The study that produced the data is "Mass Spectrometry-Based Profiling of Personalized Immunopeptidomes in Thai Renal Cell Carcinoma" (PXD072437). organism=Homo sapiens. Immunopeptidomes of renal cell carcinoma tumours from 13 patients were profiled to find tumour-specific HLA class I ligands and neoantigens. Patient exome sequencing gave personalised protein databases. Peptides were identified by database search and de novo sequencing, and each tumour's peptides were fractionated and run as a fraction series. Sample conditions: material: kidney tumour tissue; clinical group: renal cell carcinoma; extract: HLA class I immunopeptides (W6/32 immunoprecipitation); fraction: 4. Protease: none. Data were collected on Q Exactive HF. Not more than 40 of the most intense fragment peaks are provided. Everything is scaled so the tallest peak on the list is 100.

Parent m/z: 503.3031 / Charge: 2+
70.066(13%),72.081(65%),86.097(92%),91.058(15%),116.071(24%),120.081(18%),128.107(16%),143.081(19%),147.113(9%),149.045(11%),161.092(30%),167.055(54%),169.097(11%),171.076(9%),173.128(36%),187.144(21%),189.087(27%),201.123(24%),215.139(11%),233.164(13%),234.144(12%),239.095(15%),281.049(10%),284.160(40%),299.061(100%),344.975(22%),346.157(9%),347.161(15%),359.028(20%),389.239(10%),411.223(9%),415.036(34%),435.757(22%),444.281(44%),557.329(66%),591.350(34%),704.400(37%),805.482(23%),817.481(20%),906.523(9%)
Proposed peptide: VTTIFPISK, 99%
Mods: none; Calculated monoisotopic mass: 1004.5906 Da; Precursor mass error: +1.0 ppm; Matched intensity: 39%; Bonds covered: 6 of 8; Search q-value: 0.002; Organism: Homo sapiens; Residues the ladder does not order: T3-I4, P6-I7
Matched peaks:
- immonium L/I, 86.097
- immonium V, 72.081
- y4, 444.281
- b3-H2O, 284.160
- a2, 173.128
- y5, 591.350
- b2, 201.123
- y7, 805.482
- immonium F, 120.081
- immonium P, 70.066
- y2, 234.144
- y1, 147.113
- y8, 906.523